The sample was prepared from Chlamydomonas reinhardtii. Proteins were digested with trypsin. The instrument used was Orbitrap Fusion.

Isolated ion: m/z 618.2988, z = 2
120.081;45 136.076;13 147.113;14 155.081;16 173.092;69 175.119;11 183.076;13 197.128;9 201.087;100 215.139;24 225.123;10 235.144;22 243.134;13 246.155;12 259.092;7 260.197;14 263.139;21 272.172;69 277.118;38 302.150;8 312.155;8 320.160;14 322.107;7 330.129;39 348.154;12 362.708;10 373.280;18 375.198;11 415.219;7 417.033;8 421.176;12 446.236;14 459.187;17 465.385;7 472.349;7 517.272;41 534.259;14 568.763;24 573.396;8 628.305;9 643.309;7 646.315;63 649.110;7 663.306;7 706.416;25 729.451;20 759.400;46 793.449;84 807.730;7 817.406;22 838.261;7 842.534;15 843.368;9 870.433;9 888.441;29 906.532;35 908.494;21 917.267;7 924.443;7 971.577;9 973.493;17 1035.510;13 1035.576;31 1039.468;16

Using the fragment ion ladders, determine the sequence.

Precursor m/z = 618.2988, charge = 2+, neutral mass = 1234.583 Da.

Stepping through the y ions from the C-terminus, beginning from water plus a proton (19.018):
y1 175.119: +156.101 = R
y2 246.155: +71.036 = A
y3 375.198: +129.043 = E
y4 446.236: +71.038 = A
y5 517.272: +71.036 = A
y6 646.315: +129.043 = E
y7 759.400: +113.085 = L/I
y8 888.441: +129.041 = E
y9 1035.510: +147.069 = F
End of the y ladder to MH+: 200.08 = perhaps A + E, or C + P (order unknown)

The b series goes from the N-terminus, and its starting value is a proton (1.007):
b2 201.087: +200.080 = perhaps A + E, or C + P (order unknown)
b3 348.154: +147.067 = F

Combined: [gap 200.080]FELEAAEAR. These steps give only the mass of each gap. L = Leu or Ile.

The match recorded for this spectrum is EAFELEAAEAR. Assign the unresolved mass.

The gap of 200.080 is EA, calculated 200.080.
Its calculated mass is 1234.583 Da, and the precursor gives 1234.583.

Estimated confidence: 0.99
Fragment assignments: 120.081: Imm-F, 173.092: a2, 175.119: y1, 183.076: b2-H2O, 201.087: b2, 246.155: y2, 320.160: a3, 348.154: b3, 375.198: y3, 446.236: y4, 459.187: b4-H2O, 517.272: y5, 628.305: y6-H2O, 646.315: y6, 759.400: y7, 870.433: y8-H2O, 888.441: y8, 1035.510: y9